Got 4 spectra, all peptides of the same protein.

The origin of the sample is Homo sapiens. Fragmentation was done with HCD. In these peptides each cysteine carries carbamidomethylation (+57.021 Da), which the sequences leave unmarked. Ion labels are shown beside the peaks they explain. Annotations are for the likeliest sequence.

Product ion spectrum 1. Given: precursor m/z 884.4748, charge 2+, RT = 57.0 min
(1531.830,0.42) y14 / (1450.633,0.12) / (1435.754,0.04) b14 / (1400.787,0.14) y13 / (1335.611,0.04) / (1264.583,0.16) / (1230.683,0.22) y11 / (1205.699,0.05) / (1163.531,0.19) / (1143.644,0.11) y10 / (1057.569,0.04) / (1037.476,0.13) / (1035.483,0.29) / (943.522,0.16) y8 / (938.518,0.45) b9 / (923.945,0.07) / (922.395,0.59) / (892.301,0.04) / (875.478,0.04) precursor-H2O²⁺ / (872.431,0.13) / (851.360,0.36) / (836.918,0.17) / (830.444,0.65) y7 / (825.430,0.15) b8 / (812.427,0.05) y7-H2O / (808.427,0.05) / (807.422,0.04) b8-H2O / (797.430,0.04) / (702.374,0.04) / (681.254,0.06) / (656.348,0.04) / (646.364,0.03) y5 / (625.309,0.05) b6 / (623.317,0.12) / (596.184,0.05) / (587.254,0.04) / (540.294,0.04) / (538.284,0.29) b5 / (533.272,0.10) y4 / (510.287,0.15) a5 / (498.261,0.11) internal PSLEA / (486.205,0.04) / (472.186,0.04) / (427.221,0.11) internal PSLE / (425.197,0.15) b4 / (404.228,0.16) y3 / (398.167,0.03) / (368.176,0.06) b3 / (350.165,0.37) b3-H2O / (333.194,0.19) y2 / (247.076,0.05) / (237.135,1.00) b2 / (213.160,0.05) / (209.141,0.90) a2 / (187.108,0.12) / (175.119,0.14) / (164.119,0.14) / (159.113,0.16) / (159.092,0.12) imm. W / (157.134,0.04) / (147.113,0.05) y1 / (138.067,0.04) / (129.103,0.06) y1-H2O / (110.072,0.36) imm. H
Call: HVMGISSLLPSLEAWK (prob. 90%)

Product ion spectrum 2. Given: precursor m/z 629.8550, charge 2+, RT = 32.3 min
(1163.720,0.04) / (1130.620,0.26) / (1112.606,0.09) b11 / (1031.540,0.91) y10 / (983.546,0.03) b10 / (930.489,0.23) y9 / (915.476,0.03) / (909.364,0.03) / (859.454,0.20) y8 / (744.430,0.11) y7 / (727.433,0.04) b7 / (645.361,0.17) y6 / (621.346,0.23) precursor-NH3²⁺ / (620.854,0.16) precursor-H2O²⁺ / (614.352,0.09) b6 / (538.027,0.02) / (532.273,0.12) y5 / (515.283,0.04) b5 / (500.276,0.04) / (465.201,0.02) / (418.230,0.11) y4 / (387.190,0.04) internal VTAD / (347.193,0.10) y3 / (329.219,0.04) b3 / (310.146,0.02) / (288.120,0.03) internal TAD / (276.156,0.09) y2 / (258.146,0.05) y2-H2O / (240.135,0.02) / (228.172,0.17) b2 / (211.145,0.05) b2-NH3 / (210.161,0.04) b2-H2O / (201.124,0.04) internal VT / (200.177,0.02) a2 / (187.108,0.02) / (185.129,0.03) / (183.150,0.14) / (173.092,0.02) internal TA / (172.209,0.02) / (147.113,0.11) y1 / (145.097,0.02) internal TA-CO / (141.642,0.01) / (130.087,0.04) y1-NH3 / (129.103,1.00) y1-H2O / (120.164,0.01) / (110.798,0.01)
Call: KVTADVINAAEK (prob. 99%)

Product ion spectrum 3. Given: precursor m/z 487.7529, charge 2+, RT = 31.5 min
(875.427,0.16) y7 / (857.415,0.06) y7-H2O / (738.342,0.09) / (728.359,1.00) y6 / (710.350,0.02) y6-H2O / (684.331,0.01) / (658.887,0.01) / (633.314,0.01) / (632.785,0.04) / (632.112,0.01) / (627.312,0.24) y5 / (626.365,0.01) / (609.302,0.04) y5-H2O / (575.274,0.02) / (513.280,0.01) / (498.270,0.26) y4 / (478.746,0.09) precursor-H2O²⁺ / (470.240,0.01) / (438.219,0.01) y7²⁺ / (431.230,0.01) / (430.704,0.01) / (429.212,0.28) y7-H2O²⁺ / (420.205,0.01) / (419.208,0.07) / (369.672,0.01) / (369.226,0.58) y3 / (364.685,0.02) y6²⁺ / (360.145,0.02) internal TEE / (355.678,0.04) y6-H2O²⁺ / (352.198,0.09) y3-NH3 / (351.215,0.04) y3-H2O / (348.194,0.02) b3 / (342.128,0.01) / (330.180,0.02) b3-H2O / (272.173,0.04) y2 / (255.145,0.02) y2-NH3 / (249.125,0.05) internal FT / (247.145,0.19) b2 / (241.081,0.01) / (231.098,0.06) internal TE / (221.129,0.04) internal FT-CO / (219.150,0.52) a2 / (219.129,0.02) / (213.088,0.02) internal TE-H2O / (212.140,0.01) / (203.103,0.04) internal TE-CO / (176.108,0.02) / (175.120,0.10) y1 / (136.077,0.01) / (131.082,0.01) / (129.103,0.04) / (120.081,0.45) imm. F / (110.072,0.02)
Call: VFTEEPPR (prob. 99%)

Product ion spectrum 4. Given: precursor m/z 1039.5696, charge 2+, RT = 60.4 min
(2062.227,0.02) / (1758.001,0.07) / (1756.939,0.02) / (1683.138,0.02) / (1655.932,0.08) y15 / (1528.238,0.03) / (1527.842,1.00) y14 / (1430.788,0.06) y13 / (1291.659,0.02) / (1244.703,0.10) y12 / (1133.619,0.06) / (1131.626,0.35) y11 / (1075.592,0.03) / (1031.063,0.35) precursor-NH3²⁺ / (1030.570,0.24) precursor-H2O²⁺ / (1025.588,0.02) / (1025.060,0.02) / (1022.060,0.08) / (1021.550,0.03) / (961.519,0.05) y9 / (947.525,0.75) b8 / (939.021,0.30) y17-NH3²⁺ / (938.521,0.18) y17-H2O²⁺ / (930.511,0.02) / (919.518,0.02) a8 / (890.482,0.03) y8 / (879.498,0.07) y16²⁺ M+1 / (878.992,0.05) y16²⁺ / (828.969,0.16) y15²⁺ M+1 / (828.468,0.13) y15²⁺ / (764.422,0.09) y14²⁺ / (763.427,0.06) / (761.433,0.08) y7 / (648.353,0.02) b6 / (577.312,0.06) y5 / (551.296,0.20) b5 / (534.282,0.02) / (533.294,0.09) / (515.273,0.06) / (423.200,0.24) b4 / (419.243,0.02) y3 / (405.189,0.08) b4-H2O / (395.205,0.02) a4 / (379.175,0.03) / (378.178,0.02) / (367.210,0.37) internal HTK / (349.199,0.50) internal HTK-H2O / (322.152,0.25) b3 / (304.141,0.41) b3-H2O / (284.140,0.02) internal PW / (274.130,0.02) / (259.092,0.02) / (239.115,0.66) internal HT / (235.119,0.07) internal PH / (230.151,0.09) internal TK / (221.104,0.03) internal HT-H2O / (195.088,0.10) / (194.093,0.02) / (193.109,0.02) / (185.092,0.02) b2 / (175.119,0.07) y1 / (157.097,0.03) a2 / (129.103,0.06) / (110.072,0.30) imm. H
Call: SPHTKPWIGLAEALGTLMR (prob. 99%)

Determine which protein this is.
D-3-phosphoglycerate dehydrogenase (PHGDH, O43175).

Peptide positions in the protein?
KVTADVINAAEK (58-69), VFTEEPPR (261-268), SPHTKPWIGLAEALGTLMR (326-344), HVMGISSLLPSLEAWK (507-522).

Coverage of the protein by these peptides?
Of the 533 residues in the protein, the peptides cover 55, or 10%.